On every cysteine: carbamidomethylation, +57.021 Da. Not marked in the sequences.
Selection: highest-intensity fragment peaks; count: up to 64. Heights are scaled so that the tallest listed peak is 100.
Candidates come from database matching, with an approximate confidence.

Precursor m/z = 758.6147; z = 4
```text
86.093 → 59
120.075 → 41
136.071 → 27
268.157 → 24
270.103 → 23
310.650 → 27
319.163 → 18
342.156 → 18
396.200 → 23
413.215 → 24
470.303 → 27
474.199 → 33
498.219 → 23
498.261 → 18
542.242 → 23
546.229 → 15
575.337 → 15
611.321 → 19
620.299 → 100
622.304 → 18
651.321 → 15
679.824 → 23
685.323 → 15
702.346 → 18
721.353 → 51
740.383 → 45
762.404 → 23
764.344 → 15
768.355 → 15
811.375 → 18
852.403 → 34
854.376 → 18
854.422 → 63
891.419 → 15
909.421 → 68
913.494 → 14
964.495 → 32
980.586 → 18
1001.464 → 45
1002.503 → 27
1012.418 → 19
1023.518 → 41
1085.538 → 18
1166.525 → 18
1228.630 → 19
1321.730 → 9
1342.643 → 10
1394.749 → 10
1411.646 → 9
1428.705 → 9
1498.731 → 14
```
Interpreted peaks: 319.163 = y3 +GDK | 620.299 = y6 +PGF | 310.650 = y6^2 | 721.353 = y7 +T | 852.403 = y8 +M | 909.421 = y9 +G | 611.321 = b6 | 740.383 = b7 +E | 854.422 = b8 +N | 1001.464 = b9 +F | 1228.630 = b11 +IN | 1428.705 = b13 +EA | 891.419 = y9-H2O | 1498.731 = y14-H2O | 1411.646 = b13-NH3 | 342.156 = FHG internal | 474.199 = PGFGD internal
Possible sequences:
- GVFHGIENFINEASYMSILGMTPGFGDK: fairly confident, 90%
Molecular formula: C137H203N33O41S2
Theoretical neutral mass: 3030.4256 Da
Mass error: +1.4 ppm
Matched intensity: 44%
Backbone bonds with an ion: 11 of 27
Taxon: Homo sapiens
Observed mass: 3030.430 Da
Order not fixed by the main ion series: G1-I6, I10-N11, E12-A13, S14-L19, P23-F25, G26-K28

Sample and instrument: Taxon: Homo sapiens. Enzyme: trypsin. Instrument | TripleTOF 5600.